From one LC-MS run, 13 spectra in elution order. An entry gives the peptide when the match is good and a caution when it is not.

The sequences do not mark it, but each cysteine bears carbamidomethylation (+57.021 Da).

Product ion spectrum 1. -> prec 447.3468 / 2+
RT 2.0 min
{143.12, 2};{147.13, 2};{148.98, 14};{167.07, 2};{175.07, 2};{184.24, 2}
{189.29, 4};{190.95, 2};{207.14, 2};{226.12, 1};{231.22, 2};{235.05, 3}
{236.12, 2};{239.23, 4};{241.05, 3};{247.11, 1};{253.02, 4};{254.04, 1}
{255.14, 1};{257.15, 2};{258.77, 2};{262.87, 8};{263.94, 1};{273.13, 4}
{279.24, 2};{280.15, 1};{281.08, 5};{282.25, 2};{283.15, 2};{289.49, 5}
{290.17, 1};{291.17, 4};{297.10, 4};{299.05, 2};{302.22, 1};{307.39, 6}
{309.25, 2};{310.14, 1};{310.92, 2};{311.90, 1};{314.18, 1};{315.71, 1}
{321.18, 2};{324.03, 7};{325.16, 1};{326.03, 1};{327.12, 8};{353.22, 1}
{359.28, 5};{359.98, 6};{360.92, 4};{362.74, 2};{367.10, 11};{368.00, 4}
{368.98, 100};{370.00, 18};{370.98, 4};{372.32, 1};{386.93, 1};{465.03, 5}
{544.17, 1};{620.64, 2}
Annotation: no ion series assigned
Peptide: no peptide assigned

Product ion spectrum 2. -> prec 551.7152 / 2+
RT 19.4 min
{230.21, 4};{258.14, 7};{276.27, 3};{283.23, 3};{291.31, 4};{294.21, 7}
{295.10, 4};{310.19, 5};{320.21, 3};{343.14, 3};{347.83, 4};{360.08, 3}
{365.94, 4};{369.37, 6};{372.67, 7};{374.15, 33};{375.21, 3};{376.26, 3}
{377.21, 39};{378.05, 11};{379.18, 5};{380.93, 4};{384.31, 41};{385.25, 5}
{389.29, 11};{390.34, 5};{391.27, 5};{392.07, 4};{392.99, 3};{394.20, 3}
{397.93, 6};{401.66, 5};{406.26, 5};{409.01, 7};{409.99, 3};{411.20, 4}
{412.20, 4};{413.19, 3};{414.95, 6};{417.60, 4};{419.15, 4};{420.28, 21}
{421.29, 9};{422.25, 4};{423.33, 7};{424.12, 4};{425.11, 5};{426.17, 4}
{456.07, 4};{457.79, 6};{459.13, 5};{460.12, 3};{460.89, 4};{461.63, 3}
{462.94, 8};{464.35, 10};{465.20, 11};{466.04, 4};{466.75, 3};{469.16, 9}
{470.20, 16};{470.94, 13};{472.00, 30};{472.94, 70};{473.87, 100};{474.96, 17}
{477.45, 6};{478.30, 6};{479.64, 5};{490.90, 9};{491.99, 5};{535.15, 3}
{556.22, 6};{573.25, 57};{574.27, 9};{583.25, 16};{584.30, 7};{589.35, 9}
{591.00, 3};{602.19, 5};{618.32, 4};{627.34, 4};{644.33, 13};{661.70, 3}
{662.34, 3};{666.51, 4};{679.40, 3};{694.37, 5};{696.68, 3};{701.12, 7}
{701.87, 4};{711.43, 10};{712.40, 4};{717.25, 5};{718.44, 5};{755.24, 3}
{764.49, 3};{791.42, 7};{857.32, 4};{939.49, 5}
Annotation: no ion series assigned
Peptide: no peptide assigned

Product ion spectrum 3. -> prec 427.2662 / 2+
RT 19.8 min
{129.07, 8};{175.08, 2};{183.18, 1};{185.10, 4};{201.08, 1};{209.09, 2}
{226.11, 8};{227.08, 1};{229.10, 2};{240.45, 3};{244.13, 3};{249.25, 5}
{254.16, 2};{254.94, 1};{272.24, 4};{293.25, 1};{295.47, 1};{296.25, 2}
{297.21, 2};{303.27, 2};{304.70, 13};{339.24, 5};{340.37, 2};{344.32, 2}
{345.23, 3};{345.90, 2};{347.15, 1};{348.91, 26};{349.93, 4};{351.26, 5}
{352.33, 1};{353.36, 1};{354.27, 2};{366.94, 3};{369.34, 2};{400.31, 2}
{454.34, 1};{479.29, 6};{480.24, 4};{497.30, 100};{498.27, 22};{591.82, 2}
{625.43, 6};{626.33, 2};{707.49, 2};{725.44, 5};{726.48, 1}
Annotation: 497.30 is y4, 249.25 is y4++, 625.43 is y5 +K, 707.49 is b6, 129.07 is y1-H2O, 479.29 is y4-H2O, 339.24 is b3-H2O, 304.70 is y5-NH3++ or y5-H2O++, 498.27 is y4 isotope, 626.33 is y5 isotope
Peptide: LDKPPRK
Probability correct: 85%

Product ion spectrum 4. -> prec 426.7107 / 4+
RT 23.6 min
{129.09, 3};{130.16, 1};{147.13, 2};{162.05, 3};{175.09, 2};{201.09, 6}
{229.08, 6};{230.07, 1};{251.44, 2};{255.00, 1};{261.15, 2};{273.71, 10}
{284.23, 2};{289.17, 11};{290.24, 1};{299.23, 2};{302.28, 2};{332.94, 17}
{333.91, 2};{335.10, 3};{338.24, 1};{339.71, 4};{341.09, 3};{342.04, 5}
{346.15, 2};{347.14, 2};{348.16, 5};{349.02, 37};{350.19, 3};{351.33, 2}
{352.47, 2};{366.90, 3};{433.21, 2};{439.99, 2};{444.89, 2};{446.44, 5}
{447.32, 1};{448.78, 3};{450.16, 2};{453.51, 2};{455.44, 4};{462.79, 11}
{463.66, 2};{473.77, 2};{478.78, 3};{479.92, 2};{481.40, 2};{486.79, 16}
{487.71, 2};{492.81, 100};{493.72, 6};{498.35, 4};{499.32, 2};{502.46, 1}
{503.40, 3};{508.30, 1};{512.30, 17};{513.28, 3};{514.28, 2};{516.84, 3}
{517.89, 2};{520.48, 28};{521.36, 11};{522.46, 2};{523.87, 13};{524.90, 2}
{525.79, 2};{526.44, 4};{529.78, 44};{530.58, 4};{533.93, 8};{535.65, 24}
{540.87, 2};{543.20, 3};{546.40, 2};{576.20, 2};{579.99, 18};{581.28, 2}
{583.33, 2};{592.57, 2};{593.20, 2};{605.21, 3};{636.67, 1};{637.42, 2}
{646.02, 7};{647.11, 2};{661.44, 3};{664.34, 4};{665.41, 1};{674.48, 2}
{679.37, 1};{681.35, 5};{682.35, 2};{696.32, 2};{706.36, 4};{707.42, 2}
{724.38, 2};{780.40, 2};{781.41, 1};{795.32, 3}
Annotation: no ion series assigned
Peptide: no confident match

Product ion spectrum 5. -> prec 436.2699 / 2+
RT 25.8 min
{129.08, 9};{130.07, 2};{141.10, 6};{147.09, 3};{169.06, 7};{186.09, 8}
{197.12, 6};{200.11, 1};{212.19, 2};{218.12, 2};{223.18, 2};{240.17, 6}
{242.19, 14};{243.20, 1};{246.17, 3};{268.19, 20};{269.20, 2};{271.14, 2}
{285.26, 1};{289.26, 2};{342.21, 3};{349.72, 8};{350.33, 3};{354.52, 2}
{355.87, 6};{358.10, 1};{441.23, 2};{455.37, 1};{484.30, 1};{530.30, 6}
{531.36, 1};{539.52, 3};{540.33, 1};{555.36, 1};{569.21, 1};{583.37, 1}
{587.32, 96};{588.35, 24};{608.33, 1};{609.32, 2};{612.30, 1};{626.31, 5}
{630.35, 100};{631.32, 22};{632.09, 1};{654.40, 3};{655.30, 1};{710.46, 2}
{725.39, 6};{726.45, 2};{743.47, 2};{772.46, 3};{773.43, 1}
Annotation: 147.09 is y1 +K, 246.17 is y2 +V, 630.35 is y6, 743.47 is y7 +L, 242.19 is b2 +QL, 626.31 is b6, 129.08 is y1-H2O, 631.32 is y6 isotope
Peptide: QLVDLGVK
Probability correct: 75%
Next best: KNIGVNVK (15%)
Different peptides fit this precursor.

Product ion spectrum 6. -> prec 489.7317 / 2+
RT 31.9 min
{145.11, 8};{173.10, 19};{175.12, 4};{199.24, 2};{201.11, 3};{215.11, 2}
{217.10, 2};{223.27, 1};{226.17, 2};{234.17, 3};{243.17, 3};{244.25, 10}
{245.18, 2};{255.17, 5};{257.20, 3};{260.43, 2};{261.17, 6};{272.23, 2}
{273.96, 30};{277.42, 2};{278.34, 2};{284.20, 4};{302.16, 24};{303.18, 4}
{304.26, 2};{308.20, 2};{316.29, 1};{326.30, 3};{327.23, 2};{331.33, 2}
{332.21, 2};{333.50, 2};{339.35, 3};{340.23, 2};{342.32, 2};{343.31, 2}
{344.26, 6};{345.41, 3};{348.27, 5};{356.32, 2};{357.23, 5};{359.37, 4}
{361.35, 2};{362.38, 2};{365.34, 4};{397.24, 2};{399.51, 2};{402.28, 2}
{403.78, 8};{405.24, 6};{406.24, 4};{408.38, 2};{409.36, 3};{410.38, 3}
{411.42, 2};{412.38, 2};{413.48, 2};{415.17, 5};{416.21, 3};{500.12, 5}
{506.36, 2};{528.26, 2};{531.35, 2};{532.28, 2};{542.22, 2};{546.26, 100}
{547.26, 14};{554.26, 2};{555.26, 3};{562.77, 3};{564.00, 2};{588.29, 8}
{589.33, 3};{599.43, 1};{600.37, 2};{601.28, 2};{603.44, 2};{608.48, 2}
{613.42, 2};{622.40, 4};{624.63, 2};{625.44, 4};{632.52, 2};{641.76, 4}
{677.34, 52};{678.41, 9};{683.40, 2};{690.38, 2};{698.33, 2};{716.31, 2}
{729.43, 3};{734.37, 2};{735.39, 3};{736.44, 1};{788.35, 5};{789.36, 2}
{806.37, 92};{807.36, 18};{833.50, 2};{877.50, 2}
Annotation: 234.17 is y2 +SK, 348.27 is y4 +GG, 546.26 is y6 +PT, 677.34 is y7 +M, 806.37 is y8 +E, 403.78 is y8++, 877.50 is y9 +A, 173.10 is b2 +TA, 302.16 is b3 +E, 528.26 is y6-H2O, 788.35 is y8-H2O, 284.20 is b3-H2O, 415.17 is b4-H2O, 145.11 is a2, 405.24 is a4, 273.96 is y6++ or a3, 547.26 is y6 isotope, 678.41 is y7 isotope, 807.36 is y8 isotope
Peptide: TAEMPTGGSK
Probability correct: 95%

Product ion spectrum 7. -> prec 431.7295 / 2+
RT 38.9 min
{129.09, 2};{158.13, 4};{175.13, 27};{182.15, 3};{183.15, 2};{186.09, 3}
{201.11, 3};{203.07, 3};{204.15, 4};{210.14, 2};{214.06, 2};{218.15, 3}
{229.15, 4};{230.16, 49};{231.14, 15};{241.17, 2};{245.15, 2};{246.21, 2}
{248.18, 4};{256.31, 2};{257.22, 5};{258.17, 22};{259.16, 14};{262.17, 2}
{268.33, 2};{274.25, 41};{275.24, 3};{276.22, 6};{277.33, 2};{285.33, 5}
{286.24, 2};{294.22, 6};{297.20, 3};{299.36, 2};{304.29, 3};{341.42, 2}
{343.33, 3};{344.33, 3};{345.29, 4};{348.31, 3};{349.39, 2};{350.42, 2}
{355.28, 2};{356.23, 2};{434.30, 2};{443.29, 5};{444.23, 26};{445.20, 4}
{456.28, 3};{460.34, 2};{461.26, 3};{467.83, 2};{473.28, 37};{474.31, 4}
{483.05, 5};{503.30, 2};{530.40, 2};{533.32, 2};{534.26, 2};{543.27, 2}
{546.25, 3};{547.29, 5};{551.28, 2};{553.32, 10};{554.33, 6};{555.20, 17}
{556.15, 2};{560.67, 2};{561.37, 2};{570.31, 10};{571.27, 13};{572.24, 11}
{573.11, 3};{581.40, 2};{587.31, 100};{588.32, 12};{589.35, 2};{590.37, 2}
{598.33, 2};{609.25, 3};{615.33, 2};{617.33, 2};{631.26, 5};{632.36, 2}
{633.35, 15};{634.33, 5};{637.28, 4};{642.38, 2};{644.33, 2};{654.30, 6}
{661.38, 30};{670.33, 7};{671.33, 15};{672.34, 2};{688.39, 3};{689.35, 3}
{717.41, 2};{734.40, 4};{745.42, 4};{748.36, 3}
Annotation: 175.13 is y1 +R, 274.25 is y2 +V, 473.28 is y4 +AQ, 587.31 is y5 +N, 734.40 is y6 +F, 276.22 is b2 +QF, 461.26 is b4 +NA, 688.39 is b6 +QV, 158.13 is y1-NH3, 257.22 is y2-NH3, 456.28 is y4-NH3, 570.31 is y5-NH3, 258.17 is b2-H2O, 443.29 is b4-H2O, 444.23 is b4-NH3, 571.27 is b5-H2O, 670.33 is b6-H2O, 671.33 is b6-NH3, 248.18 is a2, 445.20 is b4-NH3 isotope, 474.31 is y4 isotope, 588.32 is y5 isotope, 672.34 is b6-NH3 isotope
Peptide: QFNAQVR
Probability correct: 95%

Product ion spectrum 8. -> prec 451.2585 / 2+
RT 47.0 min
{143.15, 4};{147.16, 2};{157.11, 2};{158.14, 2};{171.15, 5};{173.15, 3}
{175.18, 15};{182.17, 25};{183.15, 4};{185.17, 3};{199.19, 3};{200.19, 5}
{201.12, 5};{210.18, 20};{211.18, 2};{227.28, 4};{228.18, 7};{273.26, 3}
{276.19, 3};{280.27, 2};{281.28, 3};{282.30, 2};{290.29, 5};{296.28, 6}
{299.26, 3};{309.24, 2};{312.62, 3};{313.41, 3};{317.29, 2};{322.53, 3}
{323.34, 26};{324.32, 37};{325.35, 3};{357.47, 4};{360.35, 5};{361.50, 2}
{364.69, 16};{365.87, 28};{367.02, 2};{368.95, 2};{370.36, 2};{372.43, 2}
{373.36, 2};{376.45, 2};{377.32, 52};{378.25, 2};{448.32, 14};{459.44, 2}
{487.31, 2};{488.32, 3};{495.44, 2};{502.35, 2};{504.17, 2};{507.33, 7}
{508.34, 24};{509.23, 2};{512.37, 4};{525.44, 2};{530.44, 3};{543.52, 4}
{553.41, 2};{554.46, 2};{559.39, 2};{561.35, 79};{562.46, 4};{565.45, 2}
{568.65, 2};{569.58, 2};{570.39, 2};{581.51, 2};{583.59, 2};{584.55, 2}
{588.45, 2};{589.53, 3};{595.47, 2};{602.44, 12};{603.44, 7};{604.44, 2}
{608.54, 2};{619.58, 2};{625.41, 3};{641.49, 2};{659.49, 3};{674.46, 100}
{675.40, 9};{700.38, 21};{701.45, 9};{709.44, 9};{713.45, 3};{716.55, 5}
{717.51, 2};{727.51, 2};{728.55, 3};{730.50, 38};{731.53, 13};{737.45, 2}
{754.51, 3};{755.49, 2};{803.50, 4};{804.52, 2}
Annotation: 175.18 is y1 +R, 290.29 is y2 +D, 377.32 is y3 +S, 448.32 is y4 +A, 561.35 is y5 +L, 674.46 is y6 +I, 228.18 is b2 +QV, 727.51 is b7, 158.14 is y1-NH3, 210.18 is b2-H2O, 323.34 is b3-H2O, 324.32 is b3-NH3, 507.33 is b5-H2O, 508.34 is b5-NH3, 595.47 is b6-NH3, 709.44 is b7-H2O, 200.19 is a2, 378.25 is y3 isotope, 509.23 is b5-NH3 isotope, 562.46 is y5 isotope, 675.40 is y6 isotope
Peptide: QVILASDR
Probability correct: 90%

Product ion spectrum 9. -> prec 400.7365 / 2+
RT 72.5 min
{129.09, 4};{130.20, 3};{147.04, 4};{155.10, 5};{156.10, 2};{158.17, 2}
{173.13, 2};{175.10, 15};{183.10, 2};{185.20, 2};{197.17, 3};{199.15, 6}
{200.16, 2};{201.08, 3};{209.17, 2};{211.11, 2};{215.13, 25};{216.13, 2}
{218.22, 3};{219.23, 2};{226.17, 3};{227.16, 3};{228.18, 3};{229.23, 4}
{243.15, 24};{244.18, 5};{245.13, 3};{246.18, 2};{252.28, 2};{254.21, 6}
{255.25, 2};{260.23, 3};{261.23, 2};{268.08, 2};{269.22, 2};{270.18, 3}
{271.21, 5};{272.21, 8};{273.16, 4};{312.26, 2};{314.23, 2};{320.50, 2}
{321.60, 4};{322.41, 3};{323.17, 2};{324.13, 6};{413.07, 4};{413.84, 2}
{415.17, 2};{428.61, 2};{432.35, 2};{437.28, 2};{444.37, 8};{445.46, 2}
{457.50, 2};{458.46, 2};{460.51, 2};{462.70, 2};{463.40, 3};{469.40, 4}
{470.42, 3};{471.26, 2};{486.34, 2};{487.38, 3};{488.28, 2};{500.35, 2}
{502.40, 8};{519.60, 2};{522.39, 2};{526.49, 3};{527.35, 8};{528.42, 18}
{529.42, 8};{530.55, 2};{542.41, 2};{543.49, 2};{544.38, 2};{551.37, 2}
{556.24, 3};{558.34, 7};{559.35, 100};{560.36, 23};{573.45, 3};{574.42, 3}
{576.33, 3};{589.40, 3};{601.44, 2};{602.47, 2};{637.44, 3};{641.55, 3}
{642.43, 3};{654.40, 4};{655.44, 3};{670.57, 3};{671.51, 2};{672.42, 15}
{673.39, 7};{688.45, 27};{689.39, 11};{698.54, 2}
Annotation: 147.04 is y1 +K, 558.34 is y5, 243.15 is b2 +EI, 215.13 is a2
Peptide: EIRASPK
Probability correct: 35%
Next best: KNAKDPK (10%)
Different peptides fit this precursor.

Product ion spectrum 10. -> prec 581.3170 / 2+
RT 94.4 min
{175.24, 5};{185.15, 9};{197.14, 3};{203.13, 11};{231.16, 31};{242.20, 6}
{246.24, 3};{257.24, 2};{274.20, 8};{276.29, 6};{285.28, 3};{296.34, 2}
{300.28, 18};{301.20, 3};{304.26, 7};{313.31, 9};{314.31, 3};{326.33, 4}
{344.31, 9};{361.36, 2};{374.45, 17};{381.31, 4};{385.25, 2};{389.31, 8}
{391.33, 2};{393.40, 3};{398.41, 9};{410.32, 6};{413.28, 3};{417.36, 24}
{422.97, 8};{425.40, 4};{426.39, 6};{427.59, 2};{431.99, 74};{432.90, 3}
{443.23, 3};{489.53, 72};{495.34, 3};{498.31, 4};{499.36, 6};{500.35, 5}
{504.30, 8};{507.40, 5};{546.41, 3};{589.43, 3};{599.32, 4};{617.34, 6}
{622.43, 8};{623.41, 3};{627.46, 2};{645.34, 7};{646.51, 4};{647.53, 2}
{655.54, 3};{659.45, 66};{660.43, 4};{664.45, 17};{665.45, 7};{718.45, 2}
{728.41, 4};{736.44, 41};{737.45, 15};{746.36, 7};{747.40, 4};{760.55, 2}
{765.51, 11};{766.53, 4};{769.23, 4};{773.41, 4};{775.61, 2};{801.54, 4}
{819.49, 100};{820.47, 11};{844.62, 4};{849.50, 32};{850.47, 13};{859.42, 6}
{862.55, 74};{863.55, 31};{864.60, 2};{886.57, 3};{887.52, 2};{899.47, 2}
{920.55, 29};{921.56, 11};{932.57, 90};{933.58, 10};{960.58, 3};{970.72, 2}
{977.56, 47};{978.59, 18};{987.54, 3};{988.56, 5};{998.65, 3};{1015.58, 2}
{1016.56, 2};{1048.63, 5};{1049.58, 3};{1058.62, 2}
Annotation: 246.24 is y2 +VK, 393.40 is y3 +F, 507.40 is y4 +N, 622.43 is y5 +D, 736.44 is y6 +N, 849.50 is y7 +L, 920.55 is y8 +A, 242.20 is b3 +AGI, 313.31 is b4 +A, 426.39 is b5 +L, 655.54 is b7 +ND, 489.53 is y4-H2O, 718.45 is y6-H2O, 899.47 is b9-NH3, 285.28 is a4, 398.41 is a5, 623.41 is y5 isotope, 737.45 is y6 isotope, 850.47 is y7 isotope, 921.56 is y8 isotope
Peptide: AGIALNDNFVK
Probability correct: 75%
Next best: AIGALNDNFVK (15%)
These differ by one swap of neighbours.

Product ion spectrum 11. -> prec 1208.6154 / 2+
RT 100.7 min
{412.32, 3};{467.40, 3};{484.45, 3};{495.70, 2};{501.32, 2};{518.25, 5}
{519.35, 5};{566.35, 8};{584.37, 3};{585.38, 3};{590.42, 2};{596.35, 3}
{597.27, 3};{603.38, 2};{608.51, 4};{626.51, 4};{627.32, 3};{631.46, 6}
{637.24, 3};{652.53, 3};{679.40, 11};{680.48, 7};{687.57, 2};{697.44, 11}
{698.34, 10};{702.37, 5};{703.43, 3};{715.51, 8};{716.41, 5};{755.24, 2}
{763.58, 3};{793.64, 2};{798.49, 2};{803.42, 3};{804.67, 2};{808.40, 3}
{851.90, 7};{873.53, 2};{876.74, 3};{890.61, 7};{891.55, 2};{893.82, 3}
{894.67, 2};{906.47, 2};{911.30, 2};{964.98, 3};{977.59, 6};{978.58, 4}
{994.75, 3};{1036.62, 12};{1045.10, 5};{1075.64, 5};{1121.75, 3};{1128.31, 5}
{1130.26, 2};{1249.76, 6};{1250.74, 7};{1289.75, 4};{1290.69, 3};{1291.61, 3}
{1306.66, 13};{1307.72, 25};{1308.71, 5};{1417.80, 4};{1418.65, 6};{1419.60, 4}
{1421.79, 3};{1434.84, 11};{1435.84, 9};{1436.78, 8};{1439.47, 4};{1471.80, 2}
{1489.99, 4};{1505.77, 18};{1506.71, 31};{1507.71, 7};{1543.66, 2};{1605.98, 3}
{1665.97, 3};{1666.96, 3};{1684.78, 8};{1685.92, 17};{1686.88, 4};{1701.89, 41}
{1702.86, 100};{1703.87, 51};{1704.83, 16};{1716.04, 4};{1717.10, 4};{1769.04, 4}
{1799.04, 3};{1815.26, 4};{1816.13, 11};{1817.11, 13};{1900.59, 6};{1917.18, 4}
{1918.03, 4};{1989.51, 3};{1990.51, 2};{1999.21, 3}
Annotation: 518.25 is y4, 631.46 is y5 +L, 702.37 is y6 +A, 803.42 is y7 +T, 890.61 is y8 +S, 977.59 is y9 +S, 1249.76 is y12 +GTN, 1306.66 is y13 +G, 1434.84 is y14 +Q, 1505.77 is y15 +A, 1701.89 is y17 +PV, 715.51 is b8, 873.53 is y8-NH3, 1289.75 is y13-NH3, 1417.80 is y14-NH3, 1684.78 is y17-NH3, 412.32 is b5-H2O, 584.37 is b7-H2O, 697.44 is b8-H2O, 1307.72 is b15-H2O, 1421.79 is b16-H2O, 1769.04 is b20-NH3, 687.57 is a8, 891.55 is y8 isotope, 978.58 is y9 isotope, 1290.69 is y13-NH3 isotope, 1435.84 is y14 isotope
Peptide: ASGLTATLPVAQGGTNSSTALNDNR
Probability correct: 90%

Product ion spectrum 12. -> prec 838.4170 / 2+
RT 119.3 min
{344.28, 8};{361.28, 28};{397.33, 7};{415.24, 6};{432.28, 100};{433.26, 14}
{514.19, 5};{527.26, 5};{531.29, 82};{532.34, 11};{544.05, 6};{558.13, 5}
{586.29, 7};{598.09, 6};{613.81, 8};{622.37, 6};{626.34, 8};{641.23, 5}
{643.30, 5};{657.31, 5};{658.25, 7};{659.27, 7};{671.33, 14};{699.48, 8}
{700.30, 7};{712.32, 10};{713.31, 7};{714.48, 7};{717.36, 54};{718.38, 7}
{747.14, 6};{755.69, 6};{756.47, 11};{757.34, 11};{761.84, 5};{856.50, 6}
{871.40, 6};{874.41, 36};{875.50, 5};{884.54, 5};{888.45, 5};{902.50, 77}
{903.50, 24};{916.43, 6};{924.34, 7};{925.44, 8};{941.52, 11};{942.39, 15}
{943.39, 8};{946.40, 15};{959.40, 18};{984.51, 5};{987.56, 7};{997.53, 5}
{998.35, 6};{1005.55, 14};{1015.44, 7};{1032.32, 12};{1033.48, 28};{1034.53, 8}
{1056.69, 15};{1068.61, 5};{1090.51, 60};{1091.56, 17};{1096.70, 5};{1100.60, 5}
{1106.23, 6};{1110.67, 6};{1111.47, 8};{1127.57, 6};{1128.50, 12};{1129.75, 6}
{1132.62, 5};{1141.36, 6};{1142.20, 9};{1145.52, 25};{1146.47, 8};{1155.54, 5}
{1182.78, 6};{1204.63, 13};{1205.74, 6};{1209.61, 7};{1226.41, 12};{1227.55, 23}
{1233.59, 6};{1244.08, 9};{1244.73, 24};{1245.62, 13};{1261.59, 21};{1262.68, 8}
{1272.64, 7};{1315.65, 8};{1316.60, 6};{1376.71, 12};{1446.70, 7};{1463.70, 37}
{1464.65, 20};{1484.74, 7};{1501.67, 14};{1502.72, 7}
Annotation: no ion series assigned
Peptide: none found

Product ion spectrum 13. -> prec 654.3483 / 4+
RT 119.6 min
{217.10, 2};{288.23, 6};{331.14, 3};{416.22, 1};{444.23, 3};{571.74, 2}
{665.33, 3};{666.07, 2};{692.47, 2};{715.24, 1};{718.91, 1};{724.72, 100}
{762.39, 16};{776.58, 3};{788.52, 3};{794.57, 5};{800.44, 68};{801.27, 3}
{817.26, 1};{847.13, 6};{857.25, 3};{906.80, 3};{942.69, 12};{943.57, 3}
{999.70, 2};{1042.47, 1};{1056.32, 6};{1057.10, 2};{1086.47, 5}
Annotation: no ion series assigned
Peptide: none found

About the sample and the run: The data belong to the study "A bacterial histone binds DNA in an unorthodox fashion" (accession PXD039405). Recorded for this sample: organism: Bdellovibrio bacteriovorus; material: cells; extract: sucrose gradient top fraction (soluble cytosolic proteins); method: LTQ Orbitrap Velos, CID, 120 min stepped gradient. Digestion of the proteins employed trypsin. Ion dissociation was performed by CID. The fragment scans are low resolution (about ±0.5 m/z).